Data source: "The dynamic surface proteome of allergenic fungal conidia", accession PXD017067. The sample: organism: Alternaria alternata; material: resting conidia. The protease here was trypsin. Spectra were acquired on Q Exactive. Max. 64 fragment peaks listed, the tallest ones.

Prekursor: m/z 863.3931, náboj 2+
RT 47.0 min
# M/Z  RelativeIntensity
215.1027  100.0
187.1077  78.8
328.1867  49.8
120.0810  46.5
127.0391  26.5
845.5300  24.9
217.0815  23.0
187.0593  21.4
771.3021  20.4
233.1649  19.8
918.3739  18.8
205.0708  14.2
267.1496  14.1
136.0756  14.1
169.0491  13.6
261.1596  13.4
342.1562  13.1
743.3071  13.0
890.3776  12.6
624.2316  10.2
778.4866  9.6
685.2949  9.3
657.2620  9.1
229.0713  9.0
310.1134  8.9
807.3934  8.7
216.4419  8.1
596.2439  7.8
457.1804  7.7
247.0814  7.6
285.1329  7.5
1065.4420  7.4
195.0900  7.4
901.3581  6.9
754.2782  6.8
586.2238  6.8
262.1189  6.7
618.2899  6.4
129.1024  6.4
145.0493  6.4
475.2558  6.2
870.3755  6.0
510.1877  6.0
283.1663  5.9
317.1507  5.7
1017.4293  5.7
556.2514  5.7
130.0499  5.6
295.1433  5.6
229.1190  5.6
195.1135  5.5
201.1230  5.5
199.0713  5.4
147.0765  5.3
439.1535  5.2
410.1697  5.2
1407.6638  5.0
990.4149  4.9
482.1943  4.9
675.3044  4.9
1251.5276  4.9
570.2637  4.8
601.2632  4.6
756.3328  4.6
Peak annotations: imm. F 120.0810 | a2 187.1077 | int VE-CO 201.1230 | b2 215.1027 | y2-H2O 217.0815 | int VE 229.1190 | int IF-CO 233.1649 | int IF 261.1596 | int FN 262.1189 | int FF-CO 267.1496 | int HF 285.1329 | int FF 295.1433 | int DGH 310.1134 | b3 328.1867 | int GHF 342.1562 | int EDGH 439.1535 | int DGHF 457.1804 | b4 475.2558 | y5 618.2899 | y6 675.3044 | y9 990.4149 | y11 1251.5276
ID: DVIFFNAEDGHFVES (prob. 0.99)
Modified residues: none; Molecular formula: C79H108N18O26; Theoretical neutral mass: 1724.7682 Da; Precursor mass error: +2.0 ppm; Intensity explained: 53%; Bond coverage: 6 of 14; Protein: Uncharacterized protein (AA0117_g2692, A0A177DSR9); Residues: 68-82; Precursor neutral mass: 1724.772 Da; Residues the ladder does not order: D1-V2, F5-N6, A7-D9, H11-S15